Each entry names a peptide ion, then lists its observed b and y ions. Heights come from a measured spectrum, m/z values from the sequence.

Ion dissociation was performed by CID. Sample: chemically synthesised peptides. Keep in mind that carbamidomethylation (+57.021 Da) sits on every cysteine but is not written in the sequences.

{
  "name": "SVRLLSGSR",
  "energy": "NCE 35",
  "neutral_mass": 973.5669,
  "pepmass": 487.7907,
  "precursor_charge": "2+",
  "masses": [175.119,187.108,260.148,262.151,285.192,316.690,319.172,343.209,394.741,400.735,406.204,444.275,456.293,519.289,569.377,632.373,656.409,713.430,788.474,800.462],
  "heights": [20,17,1,3,7,10,12,29,11,2,48,6,25,54,36,100,17,20,1,38],
  "ion": ["y1","b2","y5^2","y2","b5^2","y6^2","y3","b3","y7^2","b8^2","y4","y8^2","b4","y5","b5","y6","b6","b7","y7","b8"]
}

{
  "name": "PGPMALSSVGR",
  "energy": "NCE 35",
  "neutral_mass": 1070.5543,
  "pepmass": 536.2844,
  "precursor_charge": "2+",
  "masses": [155.081,175.119,232.140,252.134,253.140,331.209,345.201,383.175,418.241,454.212,459.247,487.758,505.273,567.296,618.357,654.328,689.394,741.360,820.435,840.428,897.450,917.487,974.509],
  "heights": [2,2,3,5,1,4,1,9,15,25,100,11,42,17,47,5,42,1,9,1,1,14,13],
  "ion": ["b2","y1","y2","b3","y5^2","y3","y7^2","b4","y4","b5","y9^2","y10^2","y5","b6","y6","b7","y7","b8","y8","b9","b10","y9","y10"]
}

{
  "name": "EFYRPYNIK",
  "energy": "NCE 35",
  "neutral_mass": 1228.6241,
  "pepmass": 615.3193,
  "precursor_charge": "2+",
  "masses": [260.197,269.155,277.118,298.645,347.171,374.240,395.732,428.703,440.182,477.264,485.725,537.303,542.267,550.798,596.283,634.356,693.336,790.457,856.399,953.520,970.442,1083.526,1100.589],
  "heights": [14,1,5,1,1,8,1,1,1,12,13,3,20,78,35,52,1,14,21,44,100,95,5],
  "ion": ["y2","y4^2","b2","b4^2","b5^2","y3","y6^2","b6^2","b3","y7^2","b7^2","y4","b8^2","y8^2","b4","y5","b5","y6","b6","y7","b7","b8","y8"]
}

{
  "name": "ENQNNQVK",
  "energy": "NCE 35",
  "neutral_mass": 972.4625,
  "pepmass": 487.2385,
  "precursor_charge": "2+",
  "masses": [147.113,244.093,246.181,301.666,365.696,372.151,422.717,488.283,600.237,602.326,728.296,730.384,827.364,844.427],
  "heights": [41,15,5,6,13,53,8,1,62,62,12,8,100,6],
  "ion": ["y1","b2","y2","y5^2","y6^2","b3","y7^2","y4","b5","y5","b6","y6","b7","y7"]
}

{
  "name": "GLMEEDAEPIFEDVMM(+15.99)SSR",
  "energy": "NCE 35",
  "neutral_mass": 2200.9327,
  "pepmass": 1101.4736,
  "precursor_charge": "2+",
  "masses": [349.183,431.196,496.218,559.236,560.238,627.259,664.305,675.265,726.327,746.303,821.858,841.354,875.345,886.379,950.901,970.397,972.398,1016.421,1072.963,1085.482,1117.465,1230.549,1232.550,1327.602,1361.593,1456.645,1476.620,1527.682,1575.688,1642.709,1706.729,1771.751,1853.764,1900.794,1940.796],
  "heights": [1,1,2,1,3,3,1,2,6,7,1,10,27,1,1,10,1,2,4,11,15,1,4,100,6,15,2,8,6,6,3,2,2,1,1],
  "ion": ["y3","b4","y4","y9^2","b5","y5","y11^2","b6","y6","b7","y14^2","y7","b8","y15^2","y16^2","y8","b9","y17^2","y18^2","b10","y9","y10","b11","y11","b12","y12","b13","y13","b14","y14","b15","y15","b16","y16","b17"]
}

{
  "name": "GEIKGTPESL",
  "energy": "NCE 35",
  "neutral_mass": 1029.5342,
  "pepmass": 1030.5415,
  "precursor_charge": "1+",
  "masses": [300.155,348.177,428.250,445.229,485.272,546.277,586.320,603.298,683.372,731.393,812.415,844.477,899.447,973.520],
  "heights": [2,1,4,21,7,5,100,5,2,45,23,85,28,1],
  "ion": ["b3","y3","b4","y4","b5","y5","b6","y6","b7","y7","b8","y8","b9","y9"]
}

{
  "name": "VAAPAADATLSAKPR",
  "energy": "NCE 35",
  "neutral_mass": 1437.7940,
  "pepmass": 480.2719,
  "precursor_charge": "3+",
  "masses": [171.113,175.119,242.150,272.172,279.672,336.214,339.203,386.737,400.267,410.240,471.304,515.288,550.807,558.336,584.322,596.304,599.333,632.848,634.852,667.341,670.370,671.420,768.389,772.468,843.505],
  "heights": [9,1,9,1,1,1,1,1,38,1,1,2,4,1,1,1,100,1,86,1,18,2,1,1,1],
  "ion": ["b2","y1","b3","y2","y5^2","y6^2","b4","y7^2","y3","b5","y4","y10^2","y11^2","y5","b13^2","b7","y12^2","b14^2","y13^2","b8","y14^2","y6","b9","y7","y8"]
}

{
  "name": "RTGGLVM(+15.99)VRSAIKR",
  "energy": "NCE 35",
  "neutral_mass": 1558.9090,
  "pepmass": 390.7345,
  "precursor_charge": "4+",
  "masses": [139.438,152.111,158.092,163.117,175.119,186.603,192.127,208.653,243.145,244.161,244.171,258.156,277.184,287.687,292.679,303.214,315.178,326.196,329.524,358.534,359.218,365.738,366.197,372.199,382.213,396.913,415.272,415.920,416.298,419.908,434.927,462.606,468.610,485.283,487.335,488.790,493.782,537.298,538.324,572.816,574.367,584.352,594.866,629.358,651.887,693.406,702.411,731.387,830.455],
  "heights": [1,1,1,1,6,1,1,1,1,1,1,1,1,1,3,4,2,11,1,1,41,7,7,39,3,1,20,13,13,1,1,1,3,67,3,100,2,2,48,5,2,8,2,2,1,1,1,1,1],
  "ion": ["y3^3","y2^2","b3^2","y4^3","y1","b4^2","y5^3","y3^2","b5^2","y6^3","y4^2","b2","y7^3","y5^2","b6^2","y2","b3","y8^3","b9^3","b10^3","y9^3","y6^2","b7^2","b4","b11^3","y10^3","y7^2","y11^3","y3","b12^3","y12^3","b13^3","y13^3","b5","y4","y8^2","b9^2","b10^2","y9^2","b11^2","y5","b6","y10^2","b12^2","y12^2","b13^2","y13^2","b7","b8"]
}